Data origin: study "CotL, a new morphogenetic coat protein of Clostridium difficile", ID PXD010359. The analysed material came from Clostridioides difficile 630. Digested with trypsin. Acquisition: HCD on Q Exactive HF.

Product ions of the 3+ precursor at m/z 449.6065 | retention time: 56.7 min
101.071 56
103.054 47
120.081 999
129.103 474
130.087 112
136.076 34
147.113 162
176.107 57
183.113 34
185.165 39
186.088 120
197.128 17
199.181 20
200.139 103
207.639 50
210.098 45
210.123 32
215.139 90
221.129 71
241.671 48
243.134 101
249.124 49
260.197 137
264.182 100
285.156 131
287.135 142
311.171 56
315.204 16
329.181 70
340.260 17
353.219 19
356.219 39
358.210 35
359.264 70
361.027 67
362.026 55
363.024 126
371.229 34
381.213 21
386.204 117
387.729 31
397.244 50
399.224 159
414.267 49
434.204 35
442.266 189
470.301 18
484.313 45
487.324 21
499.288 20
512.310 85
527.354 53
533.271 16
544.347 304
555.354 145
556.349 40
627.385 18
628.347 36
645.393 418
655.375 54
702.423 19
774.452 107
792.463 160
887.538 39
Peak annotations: 147.113 -> y1, 260.197 -> y2, 359.264 -> y3, 487.324 -> y4, 544.347 -> y5, 645.393 -> y6, 792.463 -> y7, 200.139 -> b2, 329.181 -> b3, 442.266 -> b4, 555.354 -> b5, 702.423 -> b6, 129.103 -> y1-H2O, 130.087 -> y1-NH3, 470.301 -> y4-NH3, 627.385 -> y6-H2O, 774.452 -> y7-H2O, 387.729 -> y7-H2O++, 887.538 -> y8-H2O, 183.113 -> b2-NH3, 311.171 -> b3-H2O, 527.354 -> a5, 186.088 -> internal-GQ, 215.139 -> internal-EL-CO, 221.129 -> internal-FT-CO, 243.134 -> internal-EL, 249.124 -> internal-FT, 285.156 -> internal-GQV, 287.135 -> internal-TGQ, 353.219 -> internal-KEL-H2O, 356.219 -> internal-ELI, 371.229 -> internal-KEL, 386.204 -> internal-TGQV, 434.204 -> internal-FTGQ, 484.313 -> internal-KELI, 101.071 -> imm(Q), 120.081 -> imm(F)
Possible sequences: {"AKELIFTGQVIK": "99%"}
Mods: none
Molecular formula: C63H107N15O17
Intensity explained: 78%
Backbone bonds with an ion: 10 of 11
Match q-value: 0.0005
Precursor neutral mass: 1345.798 Da
Residues the ladder does not order: A1-K2